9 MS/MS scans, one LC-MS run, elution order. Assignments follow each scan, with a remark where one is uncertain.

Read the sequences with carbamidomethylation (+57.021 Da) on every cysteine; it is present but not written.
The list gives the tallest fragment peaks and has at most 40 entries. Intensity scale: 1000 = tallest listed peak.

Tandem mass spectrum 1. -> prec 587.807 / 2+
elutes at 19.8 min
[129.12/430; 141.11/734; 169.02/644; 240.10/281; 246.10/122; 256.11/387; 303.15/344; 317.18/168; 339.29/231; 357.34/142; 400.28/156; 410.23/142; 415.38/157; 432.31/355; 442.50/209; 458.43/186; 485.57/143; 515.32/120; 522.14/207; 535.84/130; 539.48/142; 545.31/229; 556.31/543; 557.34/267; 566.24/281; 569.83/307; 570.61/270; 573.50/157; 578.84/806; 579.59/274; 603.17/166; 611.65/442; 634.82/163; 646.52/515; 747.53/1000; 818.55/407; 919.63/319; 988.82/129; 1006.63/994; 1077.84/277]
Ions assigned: 303.15 y2, 432.31 y3, 545.31 y4, 646.52 y5, 747.53 y6, 818.55 y7, 919.63 y8, 1006.63 y9, 1077.84 y10, 539.48 y10^2, 169.02 b2, 256.11 b3, 357.34 b4, 415.38 y3-NH3, 339.29 b4-H2O, 141.11 a2, 400.28 a5, 578.84 prec-H2O^2
Best match: PASTATTIEQR (confidence 90%)
Elemental formula: C48H83N15O19
Calculated monoisotopic mass: 1173.5990 Da
Bonds covered: 9 of 10

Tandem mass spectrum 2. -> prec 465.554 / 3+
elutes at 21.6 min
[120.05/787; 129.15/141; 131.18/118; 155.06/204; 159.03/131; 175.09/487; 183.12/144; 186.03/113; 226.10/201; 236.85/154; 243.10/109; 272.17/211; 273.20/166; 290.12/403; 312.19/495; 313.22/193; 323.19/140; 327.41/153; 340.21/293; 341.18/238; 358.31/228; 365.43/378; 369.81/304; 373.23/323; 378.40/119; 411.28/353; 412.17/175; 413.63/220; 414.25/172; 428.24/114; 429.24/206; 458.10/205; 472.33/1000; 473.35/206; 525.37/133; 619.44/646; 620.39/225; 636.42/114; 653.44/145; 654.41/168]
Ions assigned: none made
Best match: unidentified

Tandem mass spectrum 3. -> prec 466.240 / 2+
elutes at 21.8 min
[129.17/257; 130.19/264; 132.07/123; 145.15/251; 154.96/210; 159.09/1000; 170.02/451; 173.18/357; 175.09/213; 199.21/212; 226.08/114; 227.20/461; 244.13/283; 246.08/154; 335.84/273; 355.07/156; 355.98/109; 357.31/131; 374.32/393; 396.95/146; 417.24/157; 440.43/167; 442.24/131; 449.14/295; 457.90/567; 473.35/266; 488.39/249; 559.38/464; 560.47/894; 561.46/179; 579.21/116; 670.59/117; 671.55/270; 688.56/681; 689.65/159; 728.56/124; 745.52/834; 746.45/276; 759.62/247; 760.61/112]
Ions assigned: 175.09 y1, 246.08 y2, 374.32 y3, 473.35 y4, 560.47 y5, 688.56 y6, 745.52 y7, 244.13 b2, 357.31 y3-NH3, 226.08 b2-H2O, 442.24 b4-NH3, 561.46 y5 iso1, 689.65 y6 iso1, 746.45 y7 iso1
Best match: WGQSVQAR (confidence 99%)
Elemental formula: C40H62N14O12
Calculated monoisotopic mass: 930.4672 Da
Bonds covered: 7 of 7
Protein: Probable septum site-determining protein MinC (minC, A0A1S1P2R4)

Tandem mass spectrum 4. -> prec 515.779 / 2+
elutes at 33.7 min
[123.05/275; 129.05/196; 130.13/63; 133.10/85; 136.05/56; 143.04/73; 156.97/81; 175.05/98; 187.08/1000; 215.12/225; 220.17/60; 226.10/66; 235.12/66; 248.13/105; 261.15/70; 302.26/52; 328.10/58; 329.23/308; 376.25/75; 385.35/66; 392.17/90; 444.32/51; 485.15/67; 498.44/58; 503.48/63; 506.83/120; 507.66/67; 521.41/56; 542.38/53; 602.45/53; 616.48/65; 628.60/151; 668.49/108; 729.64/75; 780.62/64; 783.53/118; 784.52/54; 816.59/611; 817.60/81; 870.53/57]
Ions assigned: 175.05 y1, 329.23 y3, 444.32 y4, 628.60 y6, 729.64 y7, 816.59 y8, 215.12 b2, 302.26 b3, 385.35 b4-H2O, 187.08 a2, 506.83 prec-H2O^2, 817.60 y8 iso1
Best match: TLSTIADGPR (confidence 90%)
Elemental formula: C43H75N13O16
Calculated monoisotopic mass: 1029.5455 Da
Bonds covered: 6 of 9

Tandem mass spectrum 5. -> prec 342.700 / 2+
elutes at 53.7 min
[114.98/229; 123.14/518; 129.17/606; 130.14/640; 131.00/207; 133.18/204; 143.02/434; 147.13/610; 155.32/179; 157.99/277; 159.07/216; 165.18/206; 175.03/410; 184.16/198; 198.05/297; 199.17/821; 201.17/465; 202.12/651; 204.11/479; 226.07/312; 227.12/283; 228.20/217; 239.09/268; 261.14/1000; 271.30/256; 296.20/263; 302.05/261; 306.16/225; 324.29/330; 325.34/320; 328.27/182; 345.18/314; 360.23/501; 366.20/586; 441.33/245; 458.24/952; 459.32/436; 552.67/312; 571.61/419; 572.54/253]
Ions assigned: 458.24 y5, 324.29 b3, 306.16 b3-H2O, 199.17 a2, 296.20 a3
Best match: ILPASSP (confidence 30%); alternatively another sequence or form (confidence 70%)

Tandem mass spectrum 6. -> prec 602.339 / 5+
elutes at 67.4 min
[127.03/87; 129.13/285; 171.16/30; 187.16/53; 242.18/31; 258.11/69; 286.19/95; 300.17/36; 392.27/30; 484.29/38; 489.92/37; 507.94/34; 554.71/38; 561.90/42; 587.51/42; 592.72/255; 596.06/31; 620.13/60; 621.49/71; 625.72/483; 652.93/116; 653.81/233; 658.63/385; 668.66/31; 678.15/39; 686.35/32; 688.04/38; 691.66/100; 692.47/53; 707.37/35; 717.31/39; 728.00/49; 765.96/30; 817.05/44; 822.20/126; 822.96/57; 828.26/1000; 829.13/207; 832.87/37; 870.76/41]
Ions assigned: none made
Best match: no peptide assigned

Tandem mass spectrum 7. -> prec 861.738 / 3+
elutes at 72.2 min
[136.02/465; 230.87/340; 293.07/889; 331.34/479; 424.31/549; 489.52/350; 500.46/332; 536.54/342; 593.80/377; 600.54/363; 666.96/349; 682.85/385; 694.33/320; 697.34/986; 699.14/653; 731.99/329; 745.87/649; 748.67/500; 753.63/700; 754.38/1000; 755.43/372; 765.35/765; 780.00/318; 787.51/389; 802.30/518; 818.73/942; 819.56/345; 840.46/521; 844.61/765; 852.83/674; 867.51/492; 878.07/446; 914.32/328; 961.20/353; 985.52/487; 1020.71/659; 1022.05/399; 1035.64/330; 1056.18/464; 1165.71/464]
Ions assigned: 697.34 y5, 754.38 y6, 867.51 y7, 424.31 b3, 1165.71 b10, 745.87 b13^2, 755.43 y6 iso1
Best match: YEMLGKEGQEPEVLLIGCCDSR (confidence 90%)
Elemental formula: C108H175N29O38S3
Calculated monoisotopic mass: 2582.1815 Da
Bonds covered: 6 of 21

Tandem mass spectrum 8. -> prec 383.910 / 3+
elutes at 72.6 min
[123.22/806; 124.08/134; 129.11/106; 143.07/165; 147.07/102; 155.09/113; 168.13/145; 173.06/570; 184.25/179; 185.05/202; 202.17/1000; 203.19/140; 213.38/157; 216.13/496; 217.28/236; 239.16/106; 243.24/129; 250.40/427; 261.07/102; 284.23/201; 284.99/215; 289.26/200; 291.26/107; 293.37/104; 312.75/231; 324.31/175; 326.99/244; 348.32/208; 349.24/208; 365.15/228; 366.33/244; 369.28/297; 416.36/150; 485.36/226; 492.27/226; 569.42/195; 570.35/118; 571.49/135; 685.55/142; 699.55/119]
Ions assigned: none made
Best match: no confident match

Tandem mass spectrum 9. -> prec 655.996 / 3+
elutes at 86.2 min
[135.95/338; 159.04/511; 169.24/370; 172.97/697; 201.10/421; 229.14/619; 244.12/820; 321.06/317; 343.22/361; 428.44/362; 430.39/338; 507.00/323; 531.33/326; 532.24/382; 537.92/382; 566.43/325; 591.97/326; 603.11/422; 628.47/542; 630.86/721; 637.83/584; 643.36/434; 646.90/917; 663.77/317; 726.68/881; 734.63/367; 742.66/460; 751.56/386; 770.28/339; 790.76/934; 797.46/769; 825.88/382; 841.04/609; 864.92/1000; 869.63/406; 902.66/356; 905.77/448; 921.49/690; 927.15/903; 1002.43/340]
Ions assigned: 430.39 y4, 531.33 y5, 790.76 y13^2, 841.04 y14^2, 869.63 y15^2, 927.15 y16^2, 229.14 b2, 201.10 a2, 135.95 imm. Y
Best match: IDGTPFHYFELDTALAR (confidence 75%); alternatively another sequence or form (confidence 25%)

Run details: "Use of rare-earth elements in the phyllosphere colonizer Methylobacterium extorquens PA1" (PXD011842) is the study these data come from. The sample was sourced from Methylorubrum extorquens PA1. Sample conditions: strain: PA1; material: bacterial cells. Protease used: trypsin. MS2 spectra: HCD, acquired on Orbitrap Fusion. The fragment scans are low resolution (about ±0.5 m/z).